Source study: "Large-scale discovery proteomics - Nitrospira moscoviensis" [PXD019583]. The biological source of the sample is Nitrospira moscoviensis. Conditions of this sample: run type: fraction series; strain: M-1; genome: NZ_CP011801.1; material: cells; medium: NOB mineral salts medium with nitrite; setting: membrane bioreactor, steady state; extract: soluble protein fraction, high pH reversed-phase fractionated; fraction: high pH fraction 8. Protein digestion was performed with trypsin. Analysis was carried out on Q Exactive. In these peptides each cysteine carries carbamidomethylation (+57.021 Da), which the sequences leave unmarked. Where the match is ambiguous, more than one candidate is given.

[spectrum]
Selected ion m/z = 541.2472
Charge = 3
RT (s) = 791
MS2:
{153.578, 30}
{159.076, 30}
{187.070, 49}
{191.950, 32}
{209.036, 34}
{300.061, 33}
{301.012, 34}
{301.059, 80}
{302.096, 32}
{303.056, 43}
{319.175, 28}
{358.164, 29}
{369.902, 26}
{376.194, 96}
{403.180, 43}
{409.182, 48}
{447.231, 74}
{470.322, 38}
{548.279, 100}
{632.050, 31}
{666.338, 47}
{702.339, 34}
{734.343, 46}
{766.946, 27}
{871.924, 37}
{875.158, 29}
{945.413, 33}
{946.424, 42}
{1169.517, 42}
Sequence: GHHALGEDAGETAGSGR (0.99)
Elemental formula: C64H100N24O26 | Theoretical neutral mass: 1620.7241 Da | Mass error: -2.6 ppm | From protein: 4-hydroxy-tetrahydrodipicolinate reductase (dapB, A0A0K2G7A9) | Location: 37-53 | Measured neutral mass: 1620.720 Da
Matched peaks:
m/z 159.08: GE-CO internal
m/z 187.07: GE internal
m/z 302.10: GED internal
m/z 319.18: y(3)+
m/z 376.19: y(4)+
m/z 403.18: b(4)+
m/z 409.18: b(8)++
m/z 447.23: y(5)+
m/z 548.28: y(6)+
m/z 702.34: b(7)+
m/z 734.34: y(8)+
m/z 945.41: b(10)+